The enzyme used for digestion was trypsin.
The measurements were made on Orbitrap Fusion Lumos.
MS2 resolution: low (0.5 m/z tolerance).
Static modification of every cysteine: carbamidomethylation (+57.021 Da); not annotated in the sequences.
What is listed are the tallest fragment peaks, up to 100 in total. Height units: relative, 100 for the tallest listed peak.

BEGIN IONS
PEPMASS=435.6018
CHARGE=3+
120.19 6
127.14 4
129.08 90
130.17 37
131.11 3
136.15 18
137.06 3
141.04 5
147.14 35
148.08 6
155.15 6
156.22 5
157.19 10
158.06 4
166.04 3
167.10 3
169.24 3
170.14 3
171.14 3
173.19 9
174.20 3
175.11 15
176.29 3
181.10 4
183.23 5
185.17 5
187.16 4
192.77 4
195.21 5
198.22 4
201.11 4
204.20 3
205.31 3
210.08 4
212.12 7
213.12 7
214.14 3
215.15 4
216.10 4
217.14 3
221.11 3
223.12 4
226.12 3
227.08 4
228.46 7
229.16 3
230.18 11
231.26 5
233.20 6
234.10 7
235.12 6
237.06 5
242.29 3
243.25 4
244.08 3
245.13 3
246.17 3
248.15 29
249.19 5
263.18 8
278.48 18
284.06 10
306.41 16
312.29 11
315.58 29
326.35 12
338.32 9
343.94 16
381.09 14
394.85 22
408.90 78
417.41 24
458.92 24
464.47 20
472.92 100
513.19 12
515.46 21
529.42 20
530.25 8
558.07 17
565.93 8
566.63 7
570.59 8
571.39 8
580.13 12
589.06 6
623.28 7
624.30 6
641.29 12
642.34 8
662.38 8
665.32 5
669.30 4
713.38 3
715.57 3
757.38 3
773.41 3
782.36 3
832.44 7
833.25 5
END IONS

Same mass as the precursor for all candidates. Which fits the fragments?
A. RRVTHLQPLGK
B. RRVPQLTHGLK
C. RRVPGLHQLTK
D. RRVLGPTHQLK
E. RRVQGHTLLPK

C, RRVPGLHQLTK. The number of matched b and y ions is 5 for A, 5 for B, 11 for C, 6 for D and 5 for E.

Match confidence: 98%
Annotation: a(1) or y(1)-H2O = 129.08 | y(1) = 147.14 | b(2)^2+ = 157.19 | y(2)-H2O = 230.18 | y(2) = 248.15 | b(5)^2+ = 284.06 | b(7)^2+ = 408.90 | b(8)^2+ = 472.92 | b(9)^2+ = 529.42 | b(10)^2+ = 580.13